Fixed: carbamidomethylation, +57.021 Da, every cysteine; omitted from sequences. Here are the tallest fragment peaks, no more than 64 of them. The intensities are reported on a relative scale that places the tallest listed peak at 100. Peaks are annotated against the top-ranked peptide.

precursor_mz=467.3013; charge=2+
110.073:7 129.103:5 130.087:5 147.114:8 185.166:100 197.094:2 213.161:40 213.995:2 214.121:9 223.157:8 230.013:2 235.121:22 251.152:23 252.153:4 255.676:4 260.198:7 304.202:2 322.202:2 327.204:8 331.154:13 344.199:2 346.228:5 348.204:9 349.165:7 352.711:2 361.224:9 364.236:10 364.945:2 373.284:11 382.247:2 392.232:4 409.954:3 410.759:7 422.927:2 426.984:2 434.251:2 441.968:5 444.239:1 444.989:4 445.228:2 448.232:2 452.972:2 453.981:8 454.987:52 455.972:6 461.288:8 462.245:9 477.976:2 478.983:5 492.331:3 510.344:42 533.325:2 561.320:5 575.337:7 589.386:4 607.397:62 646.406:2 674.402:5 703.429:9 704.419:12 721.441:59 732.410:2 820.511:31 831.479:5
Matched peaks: {"110.073": "immonium H", "129.103": "y1-H2O", "130.087": "y1-NH3", "147.114": "y1", "185.166": "a2", "213.161": "b2", "214.121": "internal VN", "223.157": "internal HL-CO", "235.121": "internal PH", "251.152": "internal HL", "255.676": "y4++", "260.198": "y2", "304.202": "y5++", "327.204": "b3", "348.204": "internal PHL", "349.165": "internal NPH", "352.711": "y6-NH3++", "361.224": "y6++", "364.236": "internal HLL", "373.284": "y3", "410.759": "y7++", "448.232": "internal VNPH", "461.288": "internal PHLL", "492.331": "y4-H2O", "510.344": "y4", "533.325": "a5", "561.320": "b5", "607.397": "y5", "646.406": "a6", "674.402": "b6", "704.419": "y6-NH3", "721.441": "y6", "820.511": "y7"}
Proposed sequence: IVNPHLLK (99%)
Modified residues: none
Formula: C44H76N12O10
Theoretical neutral mass: 932.5807 Da
Mass error: +7.8 ppm
Bond coverage: 7 of 7
Organism: Homo sapiens
Precursor neutral mass: 932.588 Da
Order not shown by the fragments: none

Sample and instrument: The sample analysed here came from Homo sapiens. These are HCD spectra.